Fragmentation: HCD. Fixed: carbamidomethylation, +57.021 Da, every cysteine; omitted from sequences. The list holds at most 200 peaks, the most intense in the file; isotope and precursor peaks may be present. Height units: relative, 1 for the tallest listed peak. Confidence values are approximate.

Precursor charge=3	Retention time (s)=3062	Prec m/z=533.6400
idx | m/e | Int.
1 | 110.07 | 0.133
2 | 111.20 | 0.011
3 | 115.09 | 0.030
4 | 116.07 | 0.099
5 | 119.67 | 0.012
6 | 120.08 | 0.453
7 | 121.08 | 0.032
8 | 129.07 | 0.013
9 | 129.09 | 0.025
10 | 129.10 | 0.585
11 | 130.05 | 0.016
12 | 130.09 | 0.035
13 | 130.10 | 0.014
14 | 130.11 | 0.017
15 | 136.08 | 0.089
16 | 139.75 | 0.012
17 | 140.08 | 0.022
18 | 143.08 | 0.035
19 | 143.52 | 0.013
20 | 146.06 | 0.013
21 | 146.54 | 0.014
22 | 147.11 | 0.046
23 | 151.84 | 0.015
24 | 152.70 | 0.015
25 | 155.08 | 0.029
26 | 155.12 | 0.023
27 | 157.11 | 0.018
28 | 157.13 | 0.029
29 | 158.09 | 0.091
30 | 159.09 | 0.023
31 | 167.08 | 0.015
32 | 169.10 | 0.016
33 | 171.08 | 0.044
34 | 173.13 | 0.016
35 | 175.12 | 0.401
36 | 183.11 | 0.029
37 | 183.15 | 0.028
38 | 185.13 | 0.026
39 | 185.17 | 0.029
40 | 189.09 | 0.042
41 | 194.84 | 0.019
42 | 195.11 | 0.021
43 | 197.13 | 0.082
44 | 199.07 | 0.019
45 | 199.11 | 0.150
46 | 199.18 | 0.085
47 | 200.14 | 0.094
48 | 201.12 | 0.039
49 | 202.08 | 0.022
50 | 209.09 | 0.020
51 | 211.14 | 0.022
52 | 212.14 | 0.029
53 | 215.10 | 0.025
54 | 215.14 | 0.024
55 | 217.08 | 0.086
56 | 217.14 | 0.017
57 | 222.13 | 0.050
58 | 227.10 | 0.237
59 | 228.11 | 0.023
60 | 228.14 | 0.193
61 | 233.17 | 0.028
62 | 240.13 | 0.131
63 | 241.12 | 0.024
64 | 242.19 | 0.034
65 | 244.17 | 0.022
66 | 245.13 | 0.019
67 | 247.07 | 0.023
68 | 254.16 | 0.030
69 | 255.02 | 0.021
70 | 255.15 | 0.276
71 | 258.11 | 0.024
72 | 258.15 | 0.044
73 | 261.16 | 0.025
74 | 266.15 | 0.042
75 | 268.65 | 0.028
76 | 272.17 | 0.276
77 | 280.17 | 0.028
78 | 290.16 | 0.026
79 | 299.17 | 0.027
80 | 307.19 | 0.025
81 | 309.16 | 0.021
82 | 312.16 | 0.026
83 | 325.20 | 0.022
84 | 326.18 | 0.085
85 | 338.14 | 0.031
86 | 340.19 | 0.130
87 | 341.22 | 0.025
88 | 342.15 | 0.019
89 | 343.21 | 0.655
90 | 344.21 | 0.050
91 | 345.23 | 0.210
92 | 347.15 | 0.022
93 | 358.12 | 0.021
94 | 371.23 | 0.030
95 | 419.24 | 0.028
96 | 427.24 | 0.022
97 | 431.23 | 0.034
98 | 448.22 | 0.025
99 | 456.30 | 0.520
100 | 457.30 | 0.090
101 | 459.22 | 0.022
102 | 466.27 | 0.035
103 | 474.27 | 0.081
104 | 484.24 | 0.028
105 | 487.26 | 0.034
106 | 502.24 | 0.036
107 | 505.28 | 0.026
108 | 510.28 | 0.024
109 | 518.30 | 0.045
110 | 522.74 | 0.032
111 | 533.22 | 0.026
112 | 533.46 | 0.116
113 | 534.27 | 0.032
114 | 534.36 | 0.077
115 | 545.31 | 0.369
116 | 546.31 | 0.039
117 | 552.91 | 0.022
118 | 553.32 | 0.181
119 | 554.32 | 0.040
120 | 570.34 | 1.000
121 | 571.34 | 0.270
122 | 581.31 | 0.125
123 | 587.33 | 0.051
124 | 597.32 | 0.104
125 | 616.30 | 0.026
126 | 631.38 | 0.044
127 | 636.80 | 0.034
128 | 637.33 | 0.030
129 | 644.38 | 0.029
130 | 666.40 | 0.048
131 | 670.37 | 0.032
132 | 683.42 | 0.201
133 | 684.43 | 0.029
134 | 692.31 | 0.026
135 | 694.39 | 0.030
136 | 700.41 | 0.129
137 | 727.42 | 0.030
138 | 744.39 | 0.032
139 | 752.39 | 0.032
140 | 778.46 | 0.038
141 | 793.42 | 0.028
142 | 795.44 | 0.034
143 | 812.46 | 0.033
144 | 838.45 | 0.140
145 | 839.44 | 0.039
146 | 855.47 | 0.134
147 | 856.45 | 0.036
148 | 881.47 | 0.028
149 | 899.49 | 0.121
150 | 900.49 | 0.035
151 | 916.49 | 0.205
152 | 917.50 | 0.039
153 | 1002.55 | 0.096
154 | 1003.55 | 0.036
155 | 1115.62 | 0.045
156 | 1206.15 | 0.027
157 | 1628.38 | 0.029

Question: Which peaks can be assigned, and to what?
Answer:
157.11  y1-H2O
157.13  internal IA-CO
158.09  y1-NH3
169.10  internal AP
173.13  internal LS-CO
175.12  y1
183.11  internal LS-H2O
185.13  internal IA
189.09  internal SE-CO
199.07  internal SE-H2O
200.14  internal IN-CO
201.12  internal LS
215.10  internal VD
217.08  internal SE
217.14  internal ML-CO
228.14  internal IN
242.19  b2
245.13  internal ML
247.07  internal DM
254.16  y2-H2O
255.15  y2-NH3
272.17  y2
299.17  internal NIA
326.18  y3-NH3
341.22  internal INI
343.21  y3
344.21  y3 isotope
456.30  y4
457.30  y4 isotope
553.32  y5-NH3
554.32  y5-NH3 isotope
570.34  y5
571.34  y5 isotope
587.33  b5
666.40  y6-NH3
683.42  y6
684.43  y6 isotope
700.41  b6
795.44  y7-NH3
812.46  y7
899.49  y8
900.49  y8 isotope
916.49  b8
917.50  b8 isotope

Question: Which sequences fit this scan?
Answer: LKVDMLSEINIAPR (prob. 98%)

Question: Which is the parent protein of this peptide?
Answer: CCR4-NOT transcription complex subunit 1 (CNOT1, A5YKK6), residues 2150 to 2163.

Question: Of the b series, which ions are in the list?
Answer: b2, b5, b6 and b8.

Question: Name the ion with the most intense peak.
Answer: The peak at m/z 570.34 comes from y5, that is, the last 5 residues (NIAPR), charge 1+.